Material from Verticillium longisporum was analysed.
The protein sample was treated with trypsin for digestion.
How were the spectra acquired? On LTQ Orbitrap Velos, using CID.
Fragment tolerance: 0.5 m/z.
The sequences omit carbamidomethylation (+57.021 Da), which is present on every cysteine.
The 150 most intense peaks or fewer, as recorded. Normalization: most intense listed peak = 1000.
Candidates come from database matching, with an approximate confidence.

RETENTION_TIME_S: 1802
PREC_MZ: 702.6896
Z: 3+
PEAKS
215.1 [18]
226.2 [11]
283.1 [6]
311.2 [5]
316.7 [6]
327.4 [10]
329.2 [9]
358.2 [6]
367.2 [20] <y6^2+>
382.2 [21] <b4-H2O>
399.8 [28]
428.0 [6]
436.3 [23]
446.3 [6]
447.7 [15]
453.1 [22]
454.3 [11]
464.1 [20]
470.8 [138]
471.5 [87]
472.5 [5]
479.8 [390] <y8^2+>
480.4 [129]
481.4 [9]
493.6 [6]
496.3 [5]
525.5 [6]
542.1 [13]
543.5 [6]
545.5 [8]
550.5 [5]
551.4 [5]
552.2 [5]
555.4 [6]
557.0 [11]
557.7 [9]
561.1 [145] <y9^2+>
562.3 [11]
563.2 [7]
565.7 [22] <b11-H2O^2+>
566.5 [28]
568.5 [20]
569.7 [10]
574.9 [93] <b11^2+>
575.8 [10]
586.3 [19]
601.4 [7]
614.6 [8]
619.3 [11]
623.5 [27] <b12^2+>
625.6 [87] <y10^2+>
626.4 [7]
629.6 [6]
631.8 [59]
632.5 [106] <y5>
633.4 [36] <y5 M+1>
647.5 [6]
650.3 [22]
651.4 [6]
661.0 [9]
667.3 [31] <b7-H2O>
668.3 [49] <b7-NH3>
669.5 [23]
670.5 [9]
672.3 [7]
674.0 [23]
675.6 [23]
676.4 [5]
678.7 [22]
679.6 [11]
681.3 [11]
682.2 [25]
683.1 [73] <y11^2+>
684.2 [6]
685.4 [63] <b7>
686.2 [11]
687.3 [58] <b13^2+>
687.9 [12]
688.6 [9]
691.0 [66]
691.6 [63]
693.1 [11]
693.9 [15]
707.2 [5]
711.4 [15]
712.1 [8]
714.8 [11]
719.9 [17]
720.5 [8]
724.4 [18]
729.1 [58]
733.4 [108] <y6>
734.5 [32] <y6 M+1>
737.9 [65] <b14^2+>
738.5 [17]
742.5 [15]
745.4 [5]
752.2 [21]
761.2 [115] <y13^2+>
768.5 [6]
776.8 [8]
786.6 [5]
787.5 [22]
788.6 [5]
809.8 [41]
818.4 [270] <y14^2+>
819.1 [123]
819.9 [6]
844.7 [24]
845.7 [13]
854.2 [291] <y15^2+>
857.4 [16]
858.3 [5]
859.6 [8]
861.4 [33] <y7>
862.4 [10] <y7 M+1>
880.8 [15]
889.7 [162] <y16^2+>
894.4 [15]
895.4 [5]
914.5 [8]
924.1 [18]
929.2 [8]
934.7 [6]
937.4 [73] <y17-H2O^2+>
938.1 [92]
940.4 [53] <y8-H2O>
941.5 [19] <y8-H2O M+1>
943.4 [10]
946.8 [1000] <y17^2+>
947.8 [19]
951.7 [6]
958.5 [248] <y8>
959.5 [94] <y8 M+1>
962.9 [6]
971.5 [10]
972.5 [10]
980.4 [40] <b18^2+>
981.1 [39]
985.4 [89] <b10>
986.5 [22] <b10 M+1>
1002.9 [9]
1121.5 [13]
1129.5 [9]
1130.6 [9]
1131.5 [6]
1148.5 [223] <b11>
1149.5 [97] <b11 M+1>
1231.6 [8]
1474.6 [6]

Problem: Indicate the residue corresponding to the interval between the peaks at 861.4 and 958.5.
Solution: The residue matching the gap of 97.1 is proline (P), residue mass 97.1.

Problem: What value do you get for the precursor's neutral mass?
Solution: Multiplying (m/z − 1.00728) by 3 gives a neutral mass of 2105.047 Da.

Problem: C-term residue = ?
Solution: Lysine, symbol K.

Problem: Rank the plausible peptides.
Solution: TLNAADVGDKYPQTPM[+15.9949]QIK
Estimated probability: 0.99
Competing matches: none close

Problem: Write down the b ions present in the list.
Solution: b7, b10, b11, b12, b13, b14 and b18.